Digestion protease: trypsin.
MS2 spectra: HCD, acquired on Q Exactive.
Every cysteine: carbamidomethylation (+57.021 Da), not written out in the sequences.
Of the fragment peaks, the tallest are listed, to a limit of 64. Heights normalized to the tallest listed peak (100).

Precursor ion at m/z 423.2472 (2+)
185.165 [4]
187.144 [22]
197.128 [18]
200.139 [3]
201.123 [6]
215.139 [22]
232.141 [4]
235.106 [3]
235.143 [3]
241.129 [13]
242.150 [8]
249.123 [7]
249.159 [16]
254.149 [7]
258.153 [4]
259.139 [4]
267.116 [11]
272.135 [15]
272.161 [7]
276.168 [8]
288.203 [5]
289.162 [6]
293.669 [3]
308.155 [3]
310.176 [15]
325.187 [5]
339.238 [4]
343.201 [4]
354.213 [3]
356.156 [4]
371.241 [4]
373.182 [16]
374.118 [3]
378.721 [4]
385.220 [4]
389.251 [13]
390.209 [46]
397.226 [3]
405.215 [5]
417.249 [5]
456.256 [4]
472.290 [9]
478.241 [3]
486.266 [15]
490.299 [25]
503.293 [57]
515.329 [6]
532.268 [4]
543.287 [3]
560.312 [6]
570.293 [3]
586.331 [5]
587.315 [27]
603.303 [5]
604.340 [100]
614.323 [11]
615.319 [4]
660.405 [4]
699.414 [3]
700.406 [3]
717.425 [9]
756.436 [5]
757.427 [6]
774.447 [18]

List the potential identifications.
{"AGLTLTRN": "99%"}

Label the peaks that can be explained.
604.340 (y5), 503.293 (y4), 390.209 (y3), 587.315 (y5-NH3), 215.139 (internal-LT), 187.144 (internal-LT-CO), 197.128 (internal-LT-H2O), 774.447 (y7), 373.182 (y3-NH3), 486.266 (y4-NH3), 272.135 (y2-NH3), 472.290 (internal-TLTR), 717.425 (y6), 242.150 (b3), 254.149 (internal-GLT-H2O), 272.161 (internal-GLT), 289.162 (y2), 757.427 (y7-NH3), 756.436 (y7-H2O), 325.187 (b4-H2O), 586.331 (y5-H2O), 371.241 (internal-LTR), 378.721 (y7-H2O++), 343.201 (b4), 293.669 (y5-H2O++), 699.414 (y6-H2O)

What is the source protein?
Voltage-dependent anion-selective channel (LMXM_02_0450, E9AJK7), residues 270 to 277.

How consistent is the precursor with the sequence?
A theoretical m/z of 423.2456 puts the error at +3.8 ppm.